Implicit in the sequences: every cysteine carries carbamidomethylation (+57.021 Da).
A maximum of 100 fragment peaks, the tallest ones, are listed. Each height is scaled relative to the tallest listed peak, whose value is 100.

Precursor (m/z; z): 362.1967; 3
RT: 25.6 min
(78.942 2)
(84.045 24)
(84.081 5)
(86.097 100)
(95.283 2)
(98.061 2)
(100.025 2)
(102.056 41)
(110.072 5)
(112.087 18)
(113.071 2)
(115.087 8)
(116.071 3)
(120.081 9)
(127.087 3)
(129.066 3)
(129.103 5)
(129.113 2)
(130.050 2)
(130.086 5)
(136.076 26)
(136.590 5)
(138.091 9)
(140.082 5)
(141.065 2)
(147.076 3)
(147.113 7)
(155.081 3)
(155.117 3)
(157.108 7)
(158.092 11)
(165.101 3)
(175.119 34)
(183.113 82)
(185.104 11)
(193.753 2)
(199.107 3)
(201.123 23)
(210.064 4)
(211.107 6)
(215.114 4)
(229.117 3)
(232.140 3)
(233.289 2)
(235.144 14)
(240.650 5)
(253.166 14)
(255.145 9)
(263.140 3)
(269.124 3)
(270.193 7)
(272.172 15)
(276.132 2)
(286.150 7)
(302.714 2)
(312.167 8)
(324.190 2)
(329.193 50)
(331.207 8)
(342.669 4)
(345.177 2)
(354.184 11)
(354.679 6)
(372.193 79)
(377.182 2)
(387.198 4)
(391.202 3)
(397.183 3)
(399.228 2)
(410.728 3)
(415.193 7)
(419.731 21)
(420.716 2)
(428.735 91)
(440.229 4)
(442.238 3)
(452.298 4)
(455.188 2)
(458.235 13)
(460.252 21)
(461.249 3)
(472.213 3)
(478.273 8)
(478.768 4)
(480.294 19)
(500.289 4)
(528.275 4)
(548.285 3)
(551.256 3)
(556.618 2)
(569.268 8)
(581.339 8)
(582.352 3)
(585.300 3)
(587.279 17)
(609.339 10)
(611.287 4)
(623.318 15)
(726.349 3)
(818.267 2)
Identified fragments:
- imm. E-H2O, 84.045
- imm. L/I, 86.097
- a1, 102.056
- imm. R-NH3, 112.087
- int GP-CO, 127.087
- imm. R, 129.113
- y2++, 136.590
- int GP, 155.081
- y1-H2O, 157.108
- y1-NH3, 158.092
- y3++, 165.101
- y1, 175.119
- a2, 201.123
- b2-H2O, 211.107
- b2, 229.117
- b4-H2O++, 240.650
- y2-NH3, 255.145
- int LR, 270.193
- y2, 272.172
- int RE, 286.150
- y3-NH3, 312.167
- b3-H2O, 324.190
- y3, 329.193
- y6++, 372.193
- int REE-H2O, 397.183
- int REE, 415.193
- y7-H2O++, 419.731
- y7++, 428.735
- y4-H2O, 440.229
- y4, 458.235
- int REEG, 472.213
- y8++, 478.273
- b4-H2O, 480.294
- int LREE, 528.275
- y5-H2O, 569.268
- y5, 587.279
- b5-H2O, 609.339
- y6-NH3, 726.349
Best candidate: EVLREEGPR, probability 99%
PTMs: none | Monoisotopic mass: 1083.5673 Da | Error: +0.9 ppm | Intensity explained: 63% | Bond coverage: 8 of 8 | Source protein: Protein dif-1 (dif-1, Q27257) | Location: 251-259

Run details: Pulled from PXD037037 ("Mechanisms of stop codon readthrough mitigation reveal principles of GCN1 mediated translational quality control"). The study's record names Caenorhabditis elegans and Homo sapiens. The proteins were cleaved with trypsin. Setup: Q Exactive HF, HCD.